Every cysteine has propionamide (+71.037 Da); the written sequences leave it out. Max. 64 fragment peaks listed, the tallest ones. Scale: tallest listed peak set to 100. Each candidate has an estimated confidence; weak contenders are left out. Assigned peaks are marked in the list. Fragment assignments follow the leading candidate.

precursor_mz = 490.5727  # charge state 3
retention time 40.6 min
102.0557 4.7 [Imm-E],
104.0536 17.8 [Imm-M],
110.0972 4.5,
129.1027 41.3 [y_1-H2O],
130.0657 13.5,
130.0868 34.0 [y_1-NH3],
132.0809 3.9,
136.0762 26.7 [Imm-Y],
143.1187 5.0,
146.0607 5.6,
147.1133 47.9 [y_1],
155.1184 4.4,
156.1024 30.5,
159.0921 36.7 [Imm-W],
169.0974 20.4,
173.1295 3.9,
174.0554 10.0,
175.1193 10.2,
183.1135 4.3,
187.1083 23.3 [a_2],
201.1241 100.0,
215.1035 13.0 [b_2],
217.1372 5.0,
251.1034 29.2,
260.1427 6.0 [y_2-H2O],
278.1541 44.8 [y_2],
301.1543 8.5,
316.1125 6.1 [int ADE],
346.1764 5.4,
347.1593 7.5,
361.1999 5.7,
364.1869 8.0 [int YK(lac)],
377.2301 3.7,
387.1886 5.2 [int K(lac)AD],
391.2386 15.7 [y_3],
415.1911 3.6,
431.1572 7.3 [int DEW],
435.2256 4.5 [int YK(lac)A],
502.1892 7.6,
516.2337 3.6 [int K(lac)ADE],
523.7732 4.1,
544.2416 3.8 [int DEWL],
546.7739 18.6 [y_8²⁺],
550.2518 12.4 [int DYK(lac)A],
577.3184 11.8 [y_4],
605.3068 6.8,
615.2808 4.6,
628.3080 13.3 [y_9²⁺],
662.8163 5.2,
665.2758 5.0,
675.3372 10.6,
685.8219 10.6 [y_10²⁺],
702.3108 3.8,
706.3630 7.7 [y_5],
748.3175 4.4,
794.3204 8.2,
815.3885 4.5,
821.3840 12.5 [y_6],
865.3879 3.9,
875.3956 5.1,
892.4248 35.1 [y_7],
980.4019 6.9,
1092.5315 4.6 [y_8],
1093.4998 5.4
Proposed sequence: VDYK(lac)ADEWLMK
Confidence: 75%
Other possibilities: none of these (confidence 25%)
Measured neutral mass: 1468.696 Da

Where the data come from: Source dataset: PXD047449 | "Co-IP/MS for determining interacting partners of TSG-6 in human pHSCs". Taxon: Homo sapiens. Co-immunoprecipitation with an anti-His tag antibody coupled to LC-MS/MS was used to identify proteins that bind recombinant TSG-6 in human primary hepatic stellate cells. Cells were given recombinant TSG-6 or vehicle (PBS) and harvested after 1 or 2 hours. The peptides result from digestion with trypsin. Instrument and fragmentation method: Orbitrap Fusion, HCD.